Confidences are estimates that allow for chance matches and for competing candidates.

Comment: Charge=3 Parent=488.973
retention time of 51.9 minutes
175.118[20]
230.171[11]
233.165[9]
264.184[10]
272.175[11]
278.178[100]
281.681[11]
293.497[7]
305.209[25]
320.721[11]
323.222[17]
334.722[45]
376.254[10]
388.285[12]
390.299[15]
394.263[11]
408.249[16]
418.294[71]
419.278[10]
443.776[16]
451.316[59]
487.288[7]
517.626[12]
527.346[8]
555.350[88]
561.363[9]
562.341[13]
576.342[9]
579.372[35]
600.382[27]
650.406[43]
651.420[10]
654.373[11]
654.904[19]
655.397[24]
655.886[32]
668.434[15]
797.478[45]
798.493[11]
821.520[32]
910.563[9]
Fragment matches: 451.316 y1 +K[TMTpro], 579.372 y2 +Q, 650.406 y3 +A, 797.478 y4 +F, 910.563 y5 +I, 418.294 b1 +[TMTpro]-I, 555.350 b2 +H, 278.178 b2(2+), 668.434 b3 +I, 334.722 b3(2+), 408.249 b4(2+) +F, 443.776 b5(2+) +A, 561.363 y2-18, 562.341 y2-17, 281.681 y2-17(2+), 390.299 a1, 305.209 tag ion
Interpretation: [TMTpro]-IHIFAQK[TMTpro] (prob. 0.99)
Modifications: a TMTpro tag on the N-terminus and a TMTpro tag on K7; Intensity explained: 64%; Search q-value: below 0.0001; Precursor neutral mass: 1463.897 Da; Order not shown by the fragments: none

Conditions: The study covers Homo sapiens and Bos taurus. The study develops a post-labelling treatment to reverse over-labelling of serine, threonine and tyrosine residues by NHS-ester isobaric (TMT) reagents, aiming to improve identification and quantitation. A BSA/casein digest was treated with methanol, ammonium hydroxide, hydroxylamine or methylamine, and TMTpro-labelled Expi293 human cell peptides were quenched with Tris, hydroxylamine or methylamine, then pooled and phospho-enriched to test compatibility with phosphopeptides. Sample details: strain: Expi293; material: cell line tryptic peptides; treatment: Tris quench. Enzymatic digestion was performed using trypsin. Fragmentation by HCD; spectra measured on Orbitrap Ascend.